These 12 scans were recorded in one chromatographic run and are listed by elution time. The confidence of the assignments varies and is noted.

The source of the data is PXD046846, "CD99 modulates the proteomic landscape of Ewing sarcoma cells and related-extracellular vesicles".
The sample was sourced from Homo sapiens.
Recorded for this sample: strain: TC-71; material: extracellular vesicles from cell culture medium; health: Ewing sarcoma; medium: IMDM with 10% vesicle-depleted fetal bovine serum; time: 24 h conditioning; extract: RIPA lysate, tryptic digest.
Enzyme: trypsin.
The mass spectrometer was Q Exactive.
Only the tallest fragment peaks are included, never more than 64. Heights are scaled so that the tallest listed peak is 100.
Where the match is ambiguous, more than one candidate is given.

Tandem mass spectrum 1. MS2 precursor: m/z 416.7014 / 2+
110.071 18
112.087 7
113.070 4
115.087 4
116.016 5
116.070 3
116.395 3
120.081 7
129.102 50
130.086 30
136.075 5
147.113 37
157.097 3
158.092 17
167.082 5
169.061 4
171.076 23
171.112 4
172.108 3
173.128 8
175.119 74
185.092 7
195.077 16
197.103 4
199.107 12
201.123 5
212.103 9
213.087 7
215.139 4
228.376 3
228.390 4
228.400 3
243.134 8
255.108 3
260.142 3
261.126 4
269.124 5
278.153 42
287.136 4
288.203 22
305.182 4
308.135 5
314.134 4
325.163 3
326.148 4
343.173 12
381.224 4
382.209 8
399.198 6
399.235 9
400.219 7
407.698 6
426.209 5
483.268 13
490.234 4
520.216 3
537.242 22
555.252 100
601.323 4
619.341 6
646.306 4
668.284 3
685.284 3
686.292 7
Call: Q[Ammonia-loss]TGREMK (prob. 25%)
Assigned peaks:
- 555.252: b5
- 129.102: y1-H2O
- 278.153: y2
- 147.113: y1
- 130.086: y1-NH3
- 537.242: b5-H2O
- 195.077: b2-H2O
- 343.173: int. GRE
- 686.292: b6
- 185.092: a2
- 112.087: immonium R-NH3
- 213.087: b2
- 407.698: p-H2O++
- 269.124: b5-H2O++
- 426.209: b4
- 261.126: y2-NH3
- 260.142: y2-H2O
- 668.284: b6-H2O
- 325.163: int. GRE-H2O

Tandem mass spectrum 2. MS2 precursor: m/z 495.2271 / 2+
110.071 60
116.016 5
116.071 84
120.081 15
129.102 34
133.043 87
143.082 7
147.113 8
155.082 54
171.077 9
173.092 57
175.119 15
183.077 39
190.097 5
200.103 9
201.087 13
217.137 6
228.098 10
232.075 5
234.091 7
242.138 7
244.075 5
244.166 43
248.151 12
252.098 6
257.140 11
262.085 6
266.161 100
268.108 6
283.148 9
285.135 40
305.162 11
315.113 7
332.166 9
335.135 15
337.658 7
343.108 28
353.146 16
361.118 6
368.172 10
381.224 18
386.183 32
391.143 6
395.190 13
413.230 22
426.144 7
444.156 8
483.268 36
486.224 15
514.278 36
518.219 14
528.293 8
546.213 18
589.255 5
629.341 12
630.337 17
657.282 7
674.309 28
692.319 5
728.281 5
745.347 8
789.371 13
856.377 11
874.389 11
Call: EAC[Carbamidomethyl]TFHKP (prob. 99%)
Assigned peaks:
- 133.043: immonium C(cam)
- 116.071: y1
- 110.071: immonium H
- 173.092: a2
- 244.166: y2
- 183.077: b2-H2O
- 514.278: int. TFHK
- 386.183: y6-H2O++
- 343.108: b3-H2O
- 413.230: int. FHK
- 381.224: y3
- 546.213: int. C[Carbamidomethyl]TFH
- 486.224: p-H2O++
- 120.081: immonium F
- 201.087: b2
- 789.371: y6
- 395.190: y6++
- 629.341: y5
- 856.377: b7-H2O
- 874.389: b7
- 444.156: b4-H2O
- 528.293: y4
- 361.118: b3
- 728.281: b6-H2O

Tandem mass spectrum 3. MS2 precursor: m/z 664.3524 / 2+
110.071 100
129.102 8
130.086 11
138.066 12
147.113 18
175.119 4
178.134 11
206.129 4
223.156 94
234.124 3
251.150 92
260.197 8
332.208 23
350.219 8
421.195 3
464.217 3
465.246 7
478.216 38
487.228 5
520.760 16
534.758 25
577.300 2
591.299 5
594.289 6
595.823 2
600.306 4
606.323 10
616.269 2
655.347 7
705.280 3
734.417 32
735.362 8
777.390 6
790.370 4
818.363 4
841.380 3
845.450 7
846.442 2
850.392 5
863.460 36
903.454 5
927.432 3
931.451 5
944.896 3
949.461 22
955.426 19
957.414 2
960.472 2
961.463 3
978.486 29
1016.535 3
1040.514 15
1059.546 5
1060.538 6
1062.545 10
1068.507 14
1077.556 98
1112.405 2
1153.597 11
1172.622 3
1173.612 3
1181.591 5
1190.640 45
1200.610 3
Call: HLVDEPQNLIK and a sodium ion in place of a proton (+21.982 Da), position not fixed by the fragments (prob. 90%)
Assigned peaks:
- 110.071: immonium H
- 1077.556: y9
- 223.156: a2
- 251.150: b2
- 1190.640: y10
- 478.216: b8++
- 863.460: y7
- 978.486: y8
- 534.758: b9++
- 332.208: b3-H2O
- 955.426: b8
- 147.113: y1
- 1040.514: a9
- 1068.507: b9
- 130.086: y1-NH3
- 1153.597: a10
- 129.102: y1-H2O
- 260.197: y2
- 350.219: b3
- 465.246: b4
- 655.347: p-H2O++
- 845.450: y7-H2O
- 1060.538: y9-NH3
- 1181.591: b10
- 1059.546: y9-H2O
- 591.299: b10++
- 927.432: a8
- 841.380: b7
- 961.463: y8-NH3
- 421.195: b7++
- 1173.612: y10-NH3
- 1172.622: y10-H2O
- 595.823: y10++
- 616.269: b5
- 960.472: y8-H2O

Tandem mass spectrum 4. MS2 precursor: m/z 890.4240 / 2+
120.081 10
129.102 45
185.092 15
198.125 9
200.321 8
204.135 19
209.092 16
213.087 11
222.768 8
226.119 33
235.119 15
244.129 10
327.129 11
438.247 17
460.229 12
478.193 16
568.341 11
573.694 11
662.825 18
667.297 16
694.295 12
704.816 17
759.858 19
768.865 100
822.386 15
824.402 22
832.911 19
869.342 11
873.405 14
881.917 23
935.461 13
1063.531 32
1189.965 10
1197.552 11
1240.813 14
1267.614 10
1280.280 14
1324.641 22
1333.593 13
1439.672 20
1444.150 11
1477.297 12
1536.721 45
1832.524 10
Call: not identified

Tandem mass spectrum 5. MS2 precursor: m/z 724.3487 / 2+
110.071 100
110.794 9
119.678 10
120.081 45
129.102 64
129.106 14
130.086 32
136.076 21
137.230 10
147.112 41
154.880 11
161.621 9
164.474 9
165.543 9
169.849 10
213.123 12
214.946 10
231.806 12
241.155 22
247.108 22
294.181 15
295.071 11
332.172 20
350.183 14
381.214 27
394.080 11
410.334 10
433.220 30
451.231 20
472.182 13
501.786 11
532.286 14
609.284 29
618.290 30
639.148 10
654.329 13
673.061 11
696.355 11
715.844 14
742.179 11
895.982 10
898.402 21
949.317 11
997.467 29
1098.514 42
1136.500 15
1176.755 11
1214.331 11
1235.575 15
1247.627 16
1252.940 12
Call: [Delta:H(2)C(2)]-VSHTVEDC[Carbamidomethyl]LSFK (prob. 90%)
Assigned peaks:
- 110.071: immonium H
- 129.102: y1-H2O
- 120.081: immonium F
- 1098.514: y9
- 147.112: y1
- 130.086: y1-NH3
- 618.290: y10++
- 433.220: b4-H2O
- 997.467: y8
- 609.284: y10-H2O++
- 381.214: y3
- 898.402: y7
- 332.172: b3-H2O
- 451.231: b4
- 294.181: y2
- 1136.500: b10-H2O
- 1235.575: y10
- 350.183: b3
- 532.286: b5-H2O
- 654.329: y5
- 213.123: b2

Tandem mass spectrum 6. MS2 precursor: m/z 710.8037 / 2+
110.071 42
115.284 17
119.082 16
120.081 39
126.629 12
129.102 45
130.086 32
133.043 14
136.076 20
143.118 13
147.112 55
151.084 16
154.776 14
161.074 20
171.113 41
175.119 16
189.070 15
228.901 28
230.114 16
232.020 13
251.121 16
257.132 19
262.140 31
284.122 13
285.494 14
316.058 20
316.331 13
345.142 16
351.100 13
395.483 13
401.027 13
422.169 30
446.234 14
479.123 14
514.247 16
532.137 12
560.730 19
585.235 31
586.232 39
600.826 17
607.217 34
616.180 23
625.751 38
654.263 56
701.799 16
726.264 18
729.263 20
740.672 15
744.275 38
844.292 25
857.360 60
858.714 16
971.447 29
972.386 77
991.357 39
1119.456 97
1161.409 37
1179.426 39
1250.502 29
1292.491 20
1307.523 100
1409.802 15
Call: LGMFDLHYC[Carbamidomethyl]DK and a sodium ion in place of a proton (+21.982 Da), position not fixed by the fragments (prob. 90%)
Assigned peaks:
- 1307.523: y10
- 1119.456: y8
- 972.386: y7
- 857.360: y6
- 654.263: y10++
- 147.112: y1
- 129.102: y1-H2O
- 110.071: immonium H
- 171.113: b2
- 120.081: immonium F
- 625.751: y9++
- 744.275: y5
- 607.217: y4
- 130.086: y1-NH3
- 1250.502: y9
- 136.076: immonium Y
- 161.074: int. GM-CO
- 726.264: y5-H2O
- 701.799: p-H2O++
- 189.070: int. GM
- 133.043: immonium C(cam)
- 284.122: y2
- 143.118: a2

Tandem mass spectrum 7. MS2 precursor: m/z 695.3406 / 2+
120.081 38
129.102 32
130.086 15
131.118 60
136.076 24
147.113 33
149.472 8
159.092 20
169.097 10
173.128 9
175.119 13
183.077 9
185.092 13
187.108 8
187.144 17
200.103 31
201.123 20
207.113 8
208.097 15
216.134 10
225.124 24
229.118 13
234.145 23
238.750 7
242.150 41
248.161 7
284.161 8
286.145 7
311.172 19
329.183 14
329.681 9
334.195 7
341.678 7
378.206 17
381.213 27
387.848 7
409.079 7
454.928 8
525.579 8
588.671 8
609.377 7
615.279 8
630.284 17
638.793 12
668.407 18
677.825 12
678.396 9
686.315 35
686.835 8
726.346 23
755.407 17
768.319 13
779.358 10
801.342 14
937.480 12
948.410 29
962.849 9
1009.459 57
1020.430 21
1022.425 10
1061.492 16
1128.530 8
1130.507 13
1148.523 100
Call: LQSLFDAPDFSK with a sodium ion in place of a proton (+21.982 Da) (unlocalised) (prob. 90%)
Assigned peaks:
- 1148.523: y10
- 1009.459: b9
- 242.150: b2
- 120.081: immonium F
- 686.315: y6
- 147.113: y1
- 129.102: y1-H2O
- 948.410: y8
- 381.213: y3
- 225.124: b2-NH3
- 234.145: y2
- 201.123: int. SL
- 311.172: b3-H2O
- 630.284: y11-NH3++
- 1061.492: y9
- 130.086: y1-NH3
- 801.342: y7
- 329.183: b3
- 1130.507: y10-H2O
- 638.793: y11++
- 216.134: y2-H2O
- 169.097: int. AP
- 173.128: int. SL-CO
- 615.279: y5

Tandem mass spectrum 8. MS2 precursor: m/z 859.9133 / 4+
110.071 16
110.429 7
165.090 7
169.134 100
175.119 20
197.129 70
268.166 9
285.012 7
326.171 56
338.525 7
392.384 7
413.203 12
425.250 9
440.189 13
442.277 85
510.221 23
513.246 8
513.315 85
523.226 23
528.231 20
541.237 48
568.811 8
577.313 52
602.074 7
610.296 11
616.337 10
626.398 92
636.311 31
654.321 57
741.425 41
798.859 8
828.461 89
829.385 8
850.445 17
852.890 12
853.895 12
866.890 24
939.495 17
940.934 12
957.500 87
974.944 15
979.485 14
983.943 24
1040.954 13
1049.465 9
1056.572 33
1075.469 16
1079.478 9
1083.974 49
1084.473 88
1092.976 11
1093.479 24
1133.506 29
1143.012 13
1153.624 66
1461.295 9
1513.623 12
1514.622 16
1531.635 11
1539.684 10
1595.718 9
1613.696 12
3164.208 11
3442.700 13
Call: [Carbamidomethyl]-SGTHTLPVEQGDMQGHFSMSVPVESDIAPVAR (prob. 50%) or SGTH[Carbamidomethyl]TLPVEQGDMQGHFSMSVPVESDIAPVAR (prob. 20%)
Assigned peaks (best match):
- 169.134: int. PV-CO
- 626.398: y6
- 828.461: y8
- 1084.473: b20-NH3++
- 957.500: y9
- 442.277: y4
- 513.315: y5
- 197.129: int. PV
- 1153.624: y11
- 654.321: b6
- 326.171: int. PVE
- 577.313: y11++
- 1083.974: b20-H2O++
- 541.237: b5
- 741.425: y7
- 1056.572: y10
- 636.311: b6-H2O
- 1133.506: b21-H2O++
- 1093.479: b20++ M+1
- 983.943: b18++
- 866.890: b16++
- 523.226: b5-H2O
- 528.231: int. PVESD
- 175.119: y1
- 850.445: b8
- 939.495: y9-H2O
- 110.071: immonium H
- 974.944: b18-H2O++
- 979.485: b9
- 1040.954: b19-NH3++
- 440.189: b4
- 413.203: int. PVES
- 1092.976: b20++
- 1595.718: b15
- 268.166: int. APV
- 1049.465: b19++
- 425.250: y4-NH3
- 513.246: a5

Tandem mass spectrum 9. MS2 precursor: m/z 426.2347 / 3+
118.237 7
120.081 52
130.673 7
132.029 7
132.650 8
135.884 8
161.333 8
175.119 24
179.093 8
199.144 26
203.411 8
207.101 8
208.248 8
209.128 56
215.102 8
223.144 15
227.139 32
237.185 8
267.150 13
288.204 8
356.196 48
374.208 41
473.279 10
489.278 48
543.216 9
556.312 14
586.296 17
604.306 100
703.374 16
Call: [Delta:H(2)C(2)]-LSFVTVDSNLR (prob. 90%)
Assigned peaks:
- 604.306: y5
- 209.128: b2-H2O
- 120.081: immonium F
- 489.278: y4
- 356.196: b3-H2O
- 374.208: b3
- 227.139: b2
- 199.144: a2
- 175.119: y1
- 586.296: y5-H2O
- 703.374: y6
- 556.312: b5-H2O
- 473.279: b4
- 215.102: int. VD
- 288.204: y2

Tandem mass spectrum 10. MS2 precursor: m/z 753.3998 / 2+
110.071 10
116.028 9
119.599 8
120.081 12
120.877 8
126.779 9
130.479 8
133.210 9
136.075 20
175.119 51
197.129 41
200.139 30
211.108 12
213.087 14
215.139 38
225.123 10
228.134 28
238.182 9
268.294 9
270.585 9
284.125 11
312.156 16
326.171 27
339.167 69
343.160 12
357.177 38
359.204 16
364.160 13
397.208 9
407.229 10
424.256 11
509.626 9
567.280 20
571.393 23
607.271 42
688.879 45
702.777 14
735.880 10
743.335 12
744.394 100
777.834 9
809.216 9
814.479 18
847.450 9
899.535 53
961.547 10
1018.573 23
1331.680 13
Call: ELNLDVSIQLPSR and a sodium ion in place of a proton (+21.982 Da), position not fixed by the fragments (prob. 10%) or ELNLDVSLQLPSR with a sodium ion in place of a proton (+21.982 Da) (unlocalised) (prob. 10%)
Assigned peaks (best match):
- 744.394: p-H2O++
- 339.167: b3-H2O
- 899.535: y8
- 175.119: y1
- 688.879: y12++
- 607.271: b5
- 357.177: b3
- 215.139: a2
- 200.139: int. LN-CO
- 228.134: int. LN
- 359.204: y3
- 1331.680: b12
- 225.123: b2-H2O

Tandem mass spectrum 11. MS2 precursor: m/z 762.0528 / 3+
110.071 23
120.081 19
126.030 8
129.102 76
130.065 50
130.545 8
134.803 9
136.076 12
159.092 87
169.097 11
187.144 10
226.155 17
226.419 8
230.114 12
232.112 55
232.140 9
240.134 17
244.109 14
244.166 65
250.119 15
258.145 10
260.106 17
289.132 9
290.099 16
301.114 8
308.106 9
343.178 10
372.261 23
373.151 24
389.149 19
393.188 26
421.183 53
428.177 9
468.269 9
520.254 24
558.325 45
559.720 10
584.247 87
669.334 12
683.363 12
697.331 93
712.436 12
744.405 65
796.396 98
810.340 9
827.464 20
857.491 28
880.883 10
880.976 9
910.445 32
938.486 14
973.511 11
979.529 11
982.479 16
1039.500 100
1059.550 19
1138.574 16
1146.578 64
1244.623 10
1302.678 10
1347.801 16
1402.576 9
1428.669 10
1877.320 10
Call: [Delta:H(2)C(2)]-EGAHYLVWGVSSDLWGEKPK (prob. 75%)
Assigned peaks:
- 1039.500: b9
- 796.396: b7
- 697.331: b6
- 584.247: b5
- 159.092: immonium W
- 129.102: y1-H2O
- 244.166: y2
- 744.405: y6
- 1146.578: y10
- 421.183: b4
- 558.325: y5
- 857.491: y7
- 393.188: a4
- 373.151: int. WGE
- 520.254: b9++
- 372.261: y3
- 110.071: immonium H
- 1059.550: y9
- 226.155: y2-H2O
- 240.134: int. EK-H2O
- 290.099: int. SSD
- 1138.574: b10
- 982.479: b8
- 244.109: int. WG
- 136.076: immonium Y
- 669.334: a6
- 258.145: int. EK
- 1302.678: y12
- 343.178: int. VWG

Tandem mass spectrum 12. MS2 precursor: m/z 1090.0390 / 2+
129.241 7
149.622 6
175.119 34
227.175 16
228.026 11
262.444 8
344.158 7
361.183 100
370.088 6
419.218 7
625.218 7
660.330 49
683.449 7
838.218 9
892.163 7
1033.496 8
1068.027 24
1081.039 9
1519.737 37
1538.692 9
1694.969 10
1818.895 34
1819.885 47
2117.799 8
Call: ILLQGTPVAQMTEDAIDGER with a sodium ion in place of a proton (+21.982 Da) (unlocalised) (prob. 40%)
Assigned peaks:
- 361.183: y3
- 660.330: y6
- 1819.885: b17 M+1
- 1519.737: b14
- 175.119: y1
- 1818.895: b17
- 227.175: b2
- 1081.039: p-H2O++
- 1033.496: y19++
- 344.158: y3-NH3